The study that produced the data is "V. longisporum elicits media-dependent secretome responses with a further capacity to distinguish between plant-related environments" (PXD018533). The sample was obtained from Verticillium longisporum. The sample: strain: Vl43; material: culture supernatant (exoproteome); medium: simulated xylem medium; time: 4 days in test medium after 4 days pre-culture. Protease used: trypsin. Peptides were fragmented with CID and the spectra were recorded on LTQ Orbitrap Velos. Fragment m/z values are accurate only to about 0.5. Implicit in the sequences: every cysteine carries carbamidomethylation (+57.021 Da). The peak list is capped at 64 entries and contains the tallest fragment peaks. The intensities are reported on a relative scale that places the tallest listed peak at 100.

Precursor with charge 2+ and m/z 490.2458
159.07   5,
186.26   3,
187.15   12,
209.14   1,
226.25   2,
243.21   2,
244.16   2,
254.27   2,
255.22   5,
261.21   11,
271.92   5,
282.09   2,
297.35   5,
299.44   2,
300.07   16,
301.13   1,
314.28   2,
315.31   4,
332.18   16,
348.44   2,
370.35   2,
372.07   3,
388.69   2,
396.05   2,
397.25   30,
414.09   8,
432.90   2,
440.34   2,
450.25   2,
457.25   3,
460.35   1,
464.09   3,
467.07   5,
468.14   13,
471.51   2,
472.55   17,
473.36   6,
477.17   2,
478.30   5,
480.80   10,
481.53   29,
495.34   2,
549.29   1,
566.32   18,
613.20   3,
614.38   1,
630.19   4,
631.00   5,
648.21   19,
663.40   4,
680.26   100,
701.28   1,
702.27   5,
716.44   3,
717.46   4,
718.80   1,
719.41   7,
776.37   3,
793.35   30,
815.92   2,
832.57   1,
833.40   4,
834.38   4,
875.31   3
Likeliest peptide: DAINAYANK - 0.99
Modified residues: none
Molecular formula: C42H66N12O15
Intensity explained: 72%
Precursor neutral mass: 978.477 Da
Order not shown by the fragments: D1-A2
Fragment assignments: 261.21 (y2) | 332.18 (y3) | 495.34 (y4) | 566.32 (y5) | 680.26 (y6) | 793.35 (y7) | 397.25 (y7 2+) | 187.15 (b2) | 300.07 (b3) | 414.09 (b4) | 648.21 (b6) | 719.41 (b7) | 833.40 (b8) | 243.21 (y2-H2O) | 776.37 (y7-NH3) | 282.09 (b3-H2O) | 467.07 (b5-H2O) | 468.14 (b5-NH3) | 630.19 (b6-H2O) | 702.27 (b7-NH3) | 159.07 (a2) | 457.25 (a5) | 481.53 (prec-H2O 2+)